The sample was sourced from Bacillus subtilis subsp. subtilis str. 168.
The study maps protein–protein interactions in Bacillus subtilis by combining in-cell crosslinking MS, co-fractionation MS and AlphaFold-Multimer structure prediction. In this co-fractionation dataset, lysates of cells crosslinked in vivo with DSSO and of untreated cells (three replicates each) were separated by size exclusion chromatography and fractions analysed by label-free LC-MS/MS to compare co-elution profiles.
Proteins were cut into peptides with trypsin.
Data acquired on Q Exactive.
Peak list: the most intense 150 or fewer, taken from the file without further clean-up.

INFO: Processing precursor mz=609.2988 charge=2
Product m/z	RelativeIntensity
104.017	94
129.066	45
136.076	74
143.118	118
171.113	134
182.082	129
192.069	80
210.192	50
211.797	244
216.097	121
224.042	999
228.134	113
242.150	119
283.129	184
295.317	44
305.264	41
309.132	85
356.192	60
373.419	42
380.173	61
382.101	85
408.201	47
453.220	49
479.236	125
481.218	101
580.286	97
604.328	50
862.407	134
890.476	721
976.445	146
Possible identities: {"AGLNTANGHVTY": 0.90}
Mods: none
Molecular formula: C52H80N16O18
Calculated monoisotopic mass: 1216.5836 Da
Error: -0.5 ppm
Intensity explained: 23%
Backbone bonds with an ion: 5 of 11
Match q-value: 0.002
Protein: Alanine dehydrogenase (ald, Q08352)
Position in protein: 340-351
Measured neutral mass: 1216.583 Da
Order not fixed by the main ion series: A1-G2, T5-V10
Labelled peaks: 283.13 -> y2, 976.45 -> y9, 862.41 -> y8, 182.08 -> y1, 242.15 -> b3, 309.13 -> int. NGH, 136.08 -> imm Y, 356.19 -> b4, 408.20 -> int. NGHV, 129.07 -> b2